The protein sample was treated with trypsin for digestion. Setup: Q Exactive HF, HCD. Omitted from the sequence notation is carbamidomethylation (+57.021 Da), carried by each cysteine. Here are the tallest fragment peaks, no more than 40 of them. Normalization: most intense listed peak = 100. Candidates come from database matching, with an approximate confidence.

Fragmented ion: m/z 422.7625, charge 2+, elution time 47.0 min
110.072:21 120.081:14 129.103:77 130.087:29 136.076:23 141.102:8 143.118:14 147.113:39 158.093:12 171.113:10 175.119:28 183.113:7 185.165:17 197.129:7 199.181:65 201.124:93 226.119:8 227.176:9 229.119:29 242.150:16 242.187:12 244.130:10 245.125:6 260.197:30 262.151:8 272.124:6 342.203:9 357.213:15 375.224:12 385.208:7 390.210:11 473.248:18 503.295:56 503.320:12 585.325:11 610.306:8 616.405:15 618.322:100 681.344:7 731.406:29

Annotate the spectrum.
mz,ion
147.113,y1
260.197,y2
375.224,y3
503.320,y4
616.405,y5
229.119,b2
342.203,b3
585.325,b5
129.103,y1-H2O
130.087,y1-NH3
242.187,y2-H2O
357.213,y3-H2O
201.124,a2

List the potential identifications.
DLIKDLK
Match probability: 99%
Other possibilities: n/a

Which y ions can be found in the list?
y1, y2, y3, y4 and y5.